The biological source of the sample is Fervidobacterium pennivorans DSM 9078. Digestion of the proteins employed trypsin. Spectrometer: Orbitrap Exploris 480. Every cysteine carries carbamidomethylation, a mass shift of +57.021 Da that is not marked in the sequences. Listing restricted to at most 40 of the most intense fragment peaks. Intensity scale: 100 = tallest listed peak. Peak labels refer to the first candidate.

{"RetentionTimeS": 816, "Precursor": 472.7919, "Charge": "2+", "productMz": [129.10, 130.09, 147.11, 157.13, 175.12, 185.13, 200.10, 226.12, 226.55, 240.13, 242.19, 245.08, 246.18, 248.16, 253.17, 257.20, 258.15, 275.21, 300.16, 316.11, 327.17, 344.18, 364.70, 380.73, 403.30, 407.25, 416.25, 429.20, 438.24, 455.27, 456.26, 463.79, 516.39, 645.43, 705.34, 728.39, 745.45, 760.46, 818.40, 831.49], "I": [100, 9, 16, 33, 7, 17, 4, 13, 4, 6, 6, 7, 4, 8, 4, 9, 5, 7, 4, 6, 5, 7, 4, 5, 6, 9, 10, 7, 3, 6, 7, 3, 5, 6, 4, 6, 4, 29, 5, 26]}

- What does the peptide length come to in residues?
  Length: 8 residues.

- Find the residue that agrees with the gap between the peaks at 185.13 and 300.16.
  Measured gap 115.03 versus residue mass 115.03: a match to aspartate (D).

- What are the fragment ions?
  147.11 is y1 +K | 275.21 is y2 +K | 403.30 is y3 +K | 516.39 is y4 +I | 645.43 is y5 +E | 760.46 is y6 +D | 380.73 is y6²⁺ | 831.49 is y7 +A | 416.25 is y7²⁺ | 185.13 is b2 +LA | 300.16 is b3 +D | 429.20 is b4 +E | 129.10 is y1-H2O | 130.09 is y1-NH3 | 257.20 is y2-H2O | 407.25 is y7-H2O²⁺ | 157.13 is a2 | 463.79 is prec-H2O²⁺ | 242.19 is IK internal | 245.08 is DE internal | 316.11 is ADE internal

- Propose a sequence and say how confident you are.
  - LADEIKKK [0.99]

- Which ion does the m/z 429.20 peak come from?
  The m/z 429.20 peak is b4, meaning the first 4 residues (LADE), charge 1+.